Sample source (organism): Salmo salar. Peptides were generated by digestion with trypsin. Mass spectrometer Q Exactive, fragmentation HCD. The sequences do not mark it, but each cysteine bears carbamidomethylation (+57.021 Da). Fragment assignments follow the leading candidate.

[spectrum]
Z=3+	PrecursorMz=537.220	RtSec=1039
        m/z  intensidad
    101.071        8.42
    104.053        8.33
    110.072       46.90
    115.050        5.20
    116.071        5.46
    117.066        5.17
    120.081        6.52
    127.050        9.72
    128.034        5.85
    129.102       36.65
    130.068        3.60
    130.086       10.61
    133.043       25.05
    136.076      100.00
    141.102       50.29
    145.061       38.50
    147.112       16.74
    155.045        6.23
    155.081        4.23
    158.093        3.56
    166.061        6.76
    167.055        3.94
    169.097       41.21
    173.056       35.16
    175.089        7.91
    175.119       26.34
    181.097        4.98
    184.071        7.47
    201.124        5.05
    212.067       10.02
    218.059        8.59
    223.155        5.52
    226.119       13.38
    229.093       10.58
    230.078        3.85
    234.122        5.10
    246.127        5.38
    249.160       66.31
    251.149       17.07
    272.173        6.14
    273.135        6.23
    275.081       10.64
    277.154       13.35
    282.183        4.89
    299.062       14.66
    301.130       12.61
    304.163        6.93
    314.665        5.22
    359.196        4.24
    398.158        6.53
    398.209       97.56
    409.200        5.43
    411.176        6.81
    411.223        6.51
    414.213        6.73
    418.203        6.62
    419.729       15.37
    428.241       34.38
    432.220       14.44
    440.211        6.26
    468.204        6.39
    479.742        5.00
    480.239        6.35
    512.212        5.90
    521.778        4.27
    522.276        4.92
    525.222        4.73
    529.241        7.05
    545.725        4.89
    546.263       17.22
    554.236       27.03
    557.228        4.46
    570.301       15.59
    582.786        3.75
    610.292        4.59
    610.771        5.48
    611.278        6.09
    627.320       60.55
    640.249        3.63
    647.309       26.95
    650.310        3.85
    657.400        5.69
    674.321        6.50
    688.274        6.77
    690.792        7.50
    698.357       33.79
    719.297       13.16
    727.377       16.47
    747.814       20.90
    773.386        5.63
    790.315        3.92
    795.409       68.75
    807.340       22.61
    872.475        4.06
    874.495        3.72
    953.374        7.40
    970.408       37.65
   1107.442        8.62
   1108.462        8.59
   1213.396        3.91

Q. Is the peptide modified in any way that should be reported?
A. Modified: yes (deamidation on N1).

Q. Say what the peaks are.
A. 101.071 imm. Q; 110.072 imm. H; 133.043 imm. C(cam); 136.076 imm. Y; 145.061 a2; 155.045 b2-H2O; 158.093 y1-NH3; 173.056 b2; 175.119 y1; 212.067 b3-H2O; 230.078 b3; 275.081 int(GGC); 304.163 y2; 414.213 y3-H2O; 432.220 y3; 468.204 int(GCLH); 529.241 y4-NH3; 545.725 y8-NH3 2+; 546.263 y4; 554.236 y8 2+; 610.771 y9 2+; 611.278 y9 2+ M+1; 640.249 b6; 647.309 y5; 690.792 y10 2+; 719.297 y11 2+; 747.814 y12 2+; 790.315 y6-NH3; 807.340 y6; 953.374 y7-NH3; 970.408 y7

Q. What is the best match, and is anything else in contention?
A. N(deam)GGCLHYCTNQER [firm, 99%]

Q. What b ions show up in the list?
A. b2, b3 and b6.